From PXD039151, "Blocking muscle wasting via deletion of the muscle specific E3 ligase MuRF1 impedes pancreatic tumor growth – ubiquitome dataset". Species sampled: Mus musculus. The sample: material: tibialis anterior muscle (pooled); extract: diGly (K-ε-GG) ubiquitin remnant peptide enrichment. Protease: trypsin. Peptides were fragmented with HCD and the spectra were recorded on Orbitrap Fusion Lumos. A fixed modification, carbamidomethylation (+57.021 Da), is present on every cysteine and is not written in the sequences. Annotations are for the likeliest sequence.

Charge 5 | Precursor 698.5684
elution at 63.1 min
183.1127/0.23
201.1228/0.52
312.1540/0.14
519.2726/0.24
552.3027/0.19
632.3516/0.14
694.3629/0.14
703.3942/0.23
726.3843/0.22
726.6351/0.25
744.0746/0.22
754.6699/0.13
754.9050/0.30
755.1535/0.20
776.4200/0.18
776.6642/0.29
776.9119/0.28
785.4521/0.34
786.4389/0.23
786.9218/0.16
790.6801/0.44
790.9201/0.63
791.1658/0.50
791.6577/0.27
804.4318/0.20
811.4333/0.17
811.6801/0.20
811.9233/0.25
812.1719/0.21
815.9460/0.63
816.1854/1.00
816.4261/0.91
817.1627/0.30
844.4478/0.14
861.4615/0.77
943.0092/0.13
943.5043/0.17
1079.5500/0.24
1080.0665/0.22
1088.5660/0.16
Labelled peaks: 519.2726 (y4); 632.3516 (y5 +I); 703.3942 (y6 +A); 804.4318 (y7 +T); 861.4615 (y8 +G); 552.3027 (y10^2+ +NK); 744.0746 (y21^3+); 786.4389 (y7-18); 844.4478 (y8-17); 312.1540 (b3-18); 811.4333 (b8-17); 201.1228 (a2)
Putative peptide: EVTGSIQLCRDAGIRVIMITGDNKGTAIAICR - 0.60
Neutral mass: 3487.806 Da